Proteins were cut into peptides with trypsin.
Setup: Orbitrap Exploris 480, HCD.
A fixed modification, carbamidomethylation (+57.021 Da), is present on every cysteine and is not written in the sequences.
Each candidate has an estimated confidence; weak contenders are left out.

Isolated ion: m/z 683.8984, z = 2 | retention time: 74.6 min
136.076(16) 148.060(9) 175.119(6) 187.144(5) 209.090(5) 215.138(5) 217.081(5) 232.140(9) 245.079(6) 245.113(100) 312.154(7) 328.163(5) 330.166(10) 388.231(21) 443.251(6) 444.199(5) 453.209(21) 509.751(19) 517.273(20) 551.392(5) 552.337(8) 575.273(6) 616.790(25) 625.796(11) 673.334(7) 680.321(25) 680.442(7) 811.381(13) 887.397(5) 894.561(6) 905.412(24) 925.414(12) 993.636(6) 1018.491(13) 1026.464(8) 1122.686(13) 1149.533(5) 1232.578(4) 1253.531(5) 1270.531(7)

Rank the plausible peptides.
DTIIKPLLVEPE
Reliability: secure

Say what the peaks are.
- y2, 245.113
- b10, 1122.686
- b3, 330.166
- y1, 148.060
- int(PLLVE), 552.337
- b3-18, 312.154
- b4, 443.251
- b8, 894.561
- b9, 993.636
- b2, 217.081